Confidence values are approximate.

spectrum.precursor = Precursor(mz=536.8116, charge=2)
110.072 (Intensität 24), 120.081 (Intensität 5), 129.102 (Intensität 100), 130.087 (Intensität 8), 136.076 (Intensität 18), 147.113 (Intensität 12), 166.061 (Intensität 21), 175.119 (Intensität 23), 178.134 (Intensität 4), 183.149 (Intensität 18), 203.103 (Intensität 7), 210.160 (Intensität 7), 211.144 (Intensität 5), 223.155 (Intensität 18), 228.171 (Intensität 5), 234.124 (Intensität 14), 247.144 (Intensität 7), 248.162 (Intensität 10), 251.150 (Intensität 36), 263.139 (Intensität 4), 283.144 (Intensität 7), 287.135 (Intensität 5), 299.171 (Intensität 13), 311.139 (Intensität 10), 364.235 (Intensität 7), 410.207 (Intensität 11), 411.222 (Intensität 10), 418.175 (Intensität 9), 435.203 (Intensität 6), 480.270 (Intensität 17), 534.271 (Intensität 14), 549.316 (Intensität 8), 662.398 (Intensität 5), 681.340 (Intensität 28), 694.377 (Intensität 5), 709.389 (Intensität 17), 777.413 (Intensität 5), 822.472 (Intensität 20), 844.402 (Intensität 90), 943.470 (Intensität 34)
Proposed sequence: IHIANLYTK 0.99
Elemental formula: C50H81N13O13
Calculated monoisotopic mass: 1071.6077 Da
Mass error: +0.9 ppm
Intensity explained: 49%
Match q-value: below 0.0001
From protein: Acyl-CoA dehydrogenase (HCBAA847_0506, A0AAI8QGJ6)
Protein's organism: Helicobacter cinaedi
Order taken from the database: A4-N5
Assignments:
H immonium 110.07
y1-H2O 129.10
y1-NH3 130.09
Y immonium 136.08
y1 147.11
a2 223.16
y2 248.16
b2 251.15
IAN internal 299.17
b3 364.24
y3 411.22
y8++ 480.27
b5 549.32
b6 662.40
y6 709.39
y7 822.47
Another precursor seems to contribute: KVYFVMER, charge 2, m/z 536.29; its peaks: y1 175.12, b2 228.17, y3 435.20, y4 534.27, y5 681.34, y6 844.40, y7 943.47

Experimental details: The origin of the sample is Helicobacter cinaedi CCUG 18818 = ATCC BAA-847. Recorded for this sample: strain: ATCC BAA-847. Proteins were proteolysed with trypsin. The measurements were made on Q Exactive HF.